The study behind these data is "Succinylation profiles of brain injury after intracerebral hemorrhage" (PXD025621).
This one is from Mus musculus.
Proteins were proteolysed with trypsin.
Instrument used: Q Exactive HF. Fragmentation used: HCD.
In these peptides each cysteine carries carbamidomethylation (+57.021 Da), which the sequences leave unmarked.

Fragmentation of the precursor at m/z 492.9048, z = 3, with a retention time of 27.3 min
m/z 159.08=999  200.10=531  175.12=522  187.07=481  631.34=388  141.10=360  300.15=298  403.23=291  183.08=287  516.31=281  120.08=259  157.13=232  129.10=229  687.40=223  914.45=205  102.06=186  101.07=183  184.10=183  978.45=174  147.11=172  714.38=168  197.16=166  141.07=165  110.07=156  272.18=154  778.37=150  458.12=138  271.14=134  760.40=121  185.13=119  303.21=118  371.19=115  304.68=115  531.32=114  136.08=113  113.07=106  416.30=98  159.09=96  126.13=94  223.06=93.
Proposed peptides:
- DAIAQAEM(ox)DLK(succ)R (0.99)
Error: -0.0 ppm
Explained intensity: 61%
Organism: Mus musculus
Precursor neutral mass: 1475.693 Da
Order taken from the database: D1-A2, A6-E7
Annotation: {"101.07": "Q immonium", "102.06": "E immonium", "157.13": "internal-AI-28", "159.08": "a2", "175.12": "y1", "185.13": "internal-AI", "187.07": "b2", "200.10": "internal-AQ", "271.14": "internal-AQA", "300.15": "b3", "371.19": "b4", "403.23": "y2", "516.31": "y3", "631.34": "y4", "714.38": "y5-64", "778.37": "y5", "914.45": "y7-64", "978.45": "y7"}